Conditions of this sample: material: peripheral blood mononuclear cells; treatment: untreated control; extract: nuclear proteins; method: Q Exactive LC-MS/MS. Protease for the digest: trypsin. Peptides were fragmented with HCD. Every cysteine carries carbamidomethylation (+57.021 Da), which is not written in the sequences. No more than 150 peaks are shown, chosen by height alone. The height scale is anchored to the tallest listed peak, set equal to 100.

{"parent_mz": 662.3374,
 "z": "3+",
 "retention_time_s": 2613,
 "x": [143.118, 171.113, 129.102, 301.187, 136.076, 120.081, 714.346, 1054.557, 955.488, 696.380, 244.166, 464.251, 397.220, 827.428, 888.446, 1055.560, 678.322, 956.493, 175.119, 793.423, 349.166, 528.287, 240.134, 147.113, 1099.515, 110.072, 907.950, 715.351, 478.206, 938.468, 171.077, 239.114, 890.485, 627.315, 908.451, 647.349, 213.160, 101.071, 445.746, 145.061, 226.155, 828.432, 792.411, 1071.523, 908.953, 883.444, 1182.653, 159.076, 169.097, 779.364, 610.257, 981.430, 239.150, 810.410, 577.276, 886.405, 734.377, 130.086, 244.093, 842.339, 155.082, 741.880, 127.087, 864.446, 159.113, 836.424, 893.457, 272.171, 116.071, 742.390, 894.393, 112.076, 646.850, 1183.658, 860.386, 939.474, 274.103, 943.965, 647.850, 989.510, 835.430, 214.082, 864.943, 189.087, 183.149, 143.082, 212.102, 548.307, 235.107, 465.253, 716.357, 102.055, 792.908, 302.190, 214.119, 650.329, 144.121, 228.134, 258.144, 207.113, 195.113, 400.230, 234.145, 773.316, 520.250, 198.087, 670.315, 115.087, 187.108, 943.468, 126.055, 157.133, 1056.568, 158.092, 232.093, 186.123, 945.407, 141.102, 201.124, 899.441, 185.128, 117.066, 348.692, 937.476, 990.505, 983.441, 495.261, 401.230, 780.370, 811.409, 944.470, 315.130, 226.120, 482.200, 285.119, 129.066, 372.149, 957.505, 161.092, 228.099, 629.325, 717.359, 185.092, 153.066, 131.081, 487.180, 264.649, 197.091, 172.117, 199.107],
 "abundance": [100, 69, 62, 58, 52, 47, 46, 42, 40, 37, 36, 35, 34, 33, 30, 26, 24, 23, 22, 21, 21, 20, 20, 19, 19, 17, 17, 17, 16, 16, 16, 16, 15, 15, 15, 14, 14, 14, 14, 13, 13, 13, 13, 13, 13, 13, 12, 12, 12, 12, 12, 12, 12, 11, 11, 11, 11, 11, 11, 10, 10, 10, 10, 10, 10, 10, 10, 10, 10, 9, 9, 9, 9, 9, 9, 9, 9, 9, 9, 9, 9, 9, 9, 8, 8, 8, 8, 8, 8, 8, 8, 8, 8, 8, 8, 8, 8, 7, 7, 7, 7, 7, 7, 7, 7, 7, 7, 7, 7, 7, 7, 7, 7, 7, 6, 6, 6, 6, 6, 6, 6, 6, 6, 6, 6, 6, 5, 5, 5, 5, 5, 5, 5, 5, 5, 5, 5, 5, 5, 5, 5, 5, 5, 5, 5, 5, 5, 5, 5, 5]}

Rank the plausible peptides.
#1 VASGSTGDQKVQISYYGPK [99%]

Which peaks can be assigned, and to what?
147.113 -> y1 | 244.166 -> y2 | 301.187 -> y3 | 464.251 -> y4 | 627.315 -> y5 | 714.346 -> y6 | 827.428 -> y7 | 955.488 -> y8 | 1054.557 -> y9 | 1182.653 -> y10 | 741.880 -> y13^2 | 792.411 -> y14^2 | 907.950 -> y17^2 | 943.468 -> y18^2 | 171.113 -> b2 | 258.144 -> b3 | 129.102 -> y1-18 | 130.086 -> y1-17 | 226.155 -> y2-18 | 349.166 -> y6-17^2 | 810.410 -> y7-17 | 937.476 -> y8-18 | 938.468 -> y8-17 | 646.850 -> y11-18^2 | 647.349 -> y11-17^2 | 899.441 -> y17-17^2 | 240.134 -> b3-18 | 143.118 -> a2 | 117.066 -> internal-SG-28 | 127.087 -> internal-GP-28 | 131.081 -> internal-AS-28 | 145.061 -> internal-SG | 155.082 -> internal-GP | 159.076 -> internal-AS | 161.092 -> internal-ST-28 | 171.077 -> internal-ST-18 | 189.087 -> internal-ST | 201.124 -> internal-IS | 214.082 -> internal-SGS-18 | 228.134 -> internal-VQ | 232.093 -> internal-SGS | 244.093 -> internal-DQ | 274.103 -> internal-TGD | 101.071 -> Imm-Q | 136.076 -> Imm-Y | 144.121 -> a2 13C | 172.117 -> b2 13C | 302.190 -> y3 13C | 465.253 -> y4 13C | 647.850 -> y11-17^2 13C | 715.351 -> y6 13C | 716.357 -> y6 13C2 | 717.359 -> y6 13C3 | 792.908 -> y14^2 13C | 811.409 -> y7-17 13C | 828.432 -> y7 13C | 908.451 -> y17^2 13C | 908.953 -> y17^2 13C2 | 939.474 -> y8-17 13C | 943.965 -> y18^2 13C | 944.470 -> y18^2 13C2 | 956.493 -> y8 13C | 957.505 -> y8 13C2 | 1055.560 -> y9 13C | 1056.568 -> y9 13C2 | 1183.658 -> y10 13C

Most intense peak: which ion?
At m/z 143.118 the ion is a2, which denotes the first 2 residues (VA), charge 1+, minus CO.

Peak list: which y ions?
y1, y2, y3, y4, y5, y6, y7, y8, y9, y10, y13, y14, y17 and y18.

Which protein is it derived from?
Protein-arginine deiminase type-4 (PADI4, Q9UM07), residues 82 to 100.